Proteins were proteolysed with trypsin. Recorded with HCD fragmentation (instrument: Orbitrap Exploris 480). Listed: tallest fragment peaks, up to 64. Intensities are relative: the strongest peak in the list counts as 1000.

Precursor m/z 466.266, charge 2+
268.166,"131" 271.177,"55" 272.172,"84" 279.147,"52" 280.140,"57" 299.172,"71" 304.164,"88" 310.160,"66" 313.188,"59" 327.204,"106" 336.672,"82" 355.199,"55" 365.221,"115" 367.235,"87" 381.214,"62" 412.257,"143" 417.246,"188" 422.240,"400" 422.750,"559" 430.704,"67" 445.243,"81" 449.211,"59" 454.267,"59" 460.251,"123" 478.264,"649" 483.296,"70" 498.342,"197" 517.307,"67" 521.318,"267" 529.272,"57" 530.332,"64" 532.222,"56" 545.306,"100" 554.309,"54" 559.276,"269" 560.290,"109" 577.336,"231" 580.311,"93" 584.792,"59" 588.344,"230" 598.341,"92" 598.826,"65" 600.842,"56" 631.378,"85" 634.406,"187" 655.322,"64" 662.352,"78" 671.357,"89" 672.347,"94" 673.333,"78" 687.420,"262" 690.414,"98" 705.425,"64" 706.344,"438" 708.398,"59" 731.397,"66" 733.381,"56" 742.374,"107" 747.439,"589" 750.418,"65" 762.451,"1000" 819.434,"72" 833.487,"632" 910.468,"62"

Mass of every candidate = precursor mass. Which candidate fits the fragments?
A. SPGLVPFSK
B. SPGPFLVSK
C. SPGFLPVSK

Answer: A, SPGLVPFSK. Matched b and y ions per candidate: 8 for A, 3 for B and 3 for C.

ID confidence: firm, 99%
Identified fragments: 478.264 = y4; 747.439 = y7; 422.750 = y8^2; 577.336 = y5; 268.166 = int. PGL; 460.251 = y4-H2O; 365.221 = y7-H2O^2; 327.204 = a4; 690.414 = y6; 367.235 = int. PGLV; 381.214 = y3; 454.267 = b5; 355.199 = b4